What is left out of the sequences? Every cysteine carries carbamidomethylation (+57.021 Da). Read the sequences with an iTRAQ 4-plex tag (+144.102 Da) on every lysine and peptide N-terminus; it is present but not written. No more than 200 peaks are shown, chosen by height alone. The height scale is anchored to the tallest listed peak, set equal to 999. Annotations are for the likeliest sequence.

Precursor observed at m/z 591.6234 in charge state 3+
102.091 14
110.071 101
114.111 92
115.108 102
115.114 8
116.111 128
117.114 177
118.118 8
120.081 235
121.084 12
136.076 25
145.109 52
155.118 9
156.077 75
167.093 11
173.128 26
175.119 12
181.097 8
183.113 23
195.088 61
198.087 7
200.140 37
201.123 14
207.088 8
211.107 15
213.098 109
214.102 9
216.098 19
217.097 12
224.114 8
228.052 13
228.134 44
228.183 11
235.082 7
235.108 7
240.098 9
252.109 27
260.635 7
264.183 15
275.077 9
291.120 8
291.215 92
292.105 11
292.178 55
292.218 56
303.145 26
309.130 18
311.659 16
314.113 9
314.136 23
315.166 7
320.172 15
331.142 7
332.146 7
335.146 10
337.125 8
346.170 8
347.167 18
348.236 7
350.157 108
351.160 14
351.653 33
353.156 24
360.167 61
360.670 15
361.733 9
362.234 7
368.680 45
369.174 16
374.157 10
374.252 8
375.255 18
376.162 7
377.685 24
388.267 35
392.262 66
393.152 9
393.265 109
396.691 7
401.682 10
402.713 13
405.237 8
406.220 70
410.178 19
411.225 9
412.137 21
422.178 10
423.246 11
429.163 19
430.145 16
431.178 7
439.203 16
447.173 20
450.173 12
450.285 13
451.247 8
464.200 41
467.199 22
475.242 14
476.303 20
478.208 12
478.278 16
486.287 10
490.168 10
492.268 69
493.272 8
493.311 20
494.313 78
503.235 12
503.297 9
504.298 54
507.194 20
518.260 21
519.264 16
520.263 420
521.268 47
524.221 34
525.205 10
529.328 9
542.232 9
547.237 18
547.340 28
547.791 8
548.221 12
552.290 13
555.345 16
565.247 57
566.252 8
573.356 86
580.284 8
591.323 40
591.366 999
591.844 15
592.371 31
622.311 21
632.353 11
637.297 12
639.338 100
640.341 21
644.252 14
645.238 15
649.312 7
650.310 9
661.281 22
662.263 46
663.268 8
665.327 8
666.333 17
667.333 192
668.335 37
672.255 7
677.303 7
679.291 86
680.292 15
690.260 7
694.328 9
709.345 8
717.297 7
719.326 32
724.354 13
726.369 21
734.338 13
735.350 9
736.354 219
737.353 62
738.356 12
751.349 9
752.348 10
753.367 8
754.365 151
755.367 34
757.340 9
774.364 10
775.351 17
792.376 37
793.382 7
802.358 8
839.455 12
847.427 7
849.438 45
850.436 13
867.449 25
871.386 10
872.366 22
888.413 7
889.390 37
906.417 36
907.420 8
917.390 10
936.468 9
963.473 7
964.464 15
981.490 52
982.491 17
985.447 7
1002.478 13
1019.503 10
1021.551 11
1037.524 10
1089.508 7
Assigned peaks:
| m/z | ion |
|---|---|
| 520.263 | b3 |
| 120.081 | F immonium |
| 736.354 | b5-18 |
| 667.333 | b4 |
| 117.114 | tag reporter |
| 754.365 | b5 |
| 116.111 | tag reporter |
| 213.098 | y2 |
| 350.157 | y3 |
| 115.108 | tag reporter |
| 110.071 | H immonium |
| 639.338 | a4 |
| 114.111 | tag reporter |
| 679.291 | y6 |
| 156.077 | y1 |
| 406.220 | b2 |
| 492.268 | a3 |
| 737.353 | b5-18 isotope |
| 195.088 | y2-18 |
| 565.247 | y5 |
| 292.178 | b1 |
| 145.109 | whole tag |
| 981.490 | b7 |
| 521.268 | b3 isotope |
| 662.263 | y6-17 |
| 849.438 | b6-18 |
| 228.134 | int(LN) |
| 464.200 | y4 |
| 792.376 | y7 |
| 889.390 | y8-17 |
| 200.140 | int(LN-28) |
| 668.335 | b4 isotope |
| 906.417 | y8 |
| 755.367 | b5 isotope |
| 252.109 | int(NH) |
| 173.128 | int(SL-28) |
| 867.449 | b6 |
| 353.156 | int(TNH) |
| 183.113 | int(SL-18) |
| 661.281 | y6-18 |
| 467.199 | int(NTNH) |
| 726.369 | a5 |
| 640.341 | a4 isotope |
| 447.173 | y4-17 |
| 216.098 | int(NT) |
| 410.178 | int(TNHG) |
| 547.237 | y5-18 |
| 309.130 | int(NHG) |
| 775.351 | y7-17 |
| 982.491 | b7 isotope |
| 680.292 | y6 isotope |
| 964.464 | b7-17 |
| 264.183 | a1 |
| 351.160 | y3 isotope |
| 201.123 | int(SL) |
| 850.436 | b6-18 isotope |
| 1002.478 | y9-17 |
| 121.084 | F immonium isotope |
| 217.097 | int(FS-18) |
| 503.235 | b3-17 |
| 738.356 | b5-18 2nd isotope |
| 548.221 | y5-17 |
| 839.455 | a6 |
| 335.146 | int(TNH-18) |
| 774.364 | y7-18 |
| 1019.503 | y9 |
| 650.310 | b4-17 |
| 214.102 | y2 isotope |
| 118.118 | tag reporter isotope |
| 566.252 | y5 isotope |
| 224.114 | int(NH-28) |
| 663.268 | y6-17 isotope |
| 115.114 | tag reporter |
| 493.272 | a3 isotope |
| 907.420 | y8 isotope |
| 331.142 | y6-18^2+ |
| 1089.508 | y10-17 |
| 376.162 | int(NNF) |
| 396.691 | y7^2+ |
| 888.413 | y8-18 |
| 315.166 | int(SLN) |
| 235.108 | int(FS) |
| 963.473 | b7-18 |
| 332.146 | y3-18 |
| 198.087 | int(NT-18) |
| 793.382 | y7 isotope |
Rank 1: FNNFSLNLNTNHGH (confident)
Calculated monoisotopic mass: 1771.8512 Da
Error: -1.6 ppm
Intensity explained: 56%
Bond coverage: 13 of 13
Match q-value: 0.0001
Observed mass: 1771.848 Da
Cleavage: one end was not made by the enzyme

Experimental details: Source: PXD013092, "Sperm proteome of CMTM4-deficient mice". This one is from Mus musculus. Experimental condition: material: sperm; itraq mix: Cmtm4 knockout and wild type. The protease used was trypsin. For these measurements the instrument was Q Exactive.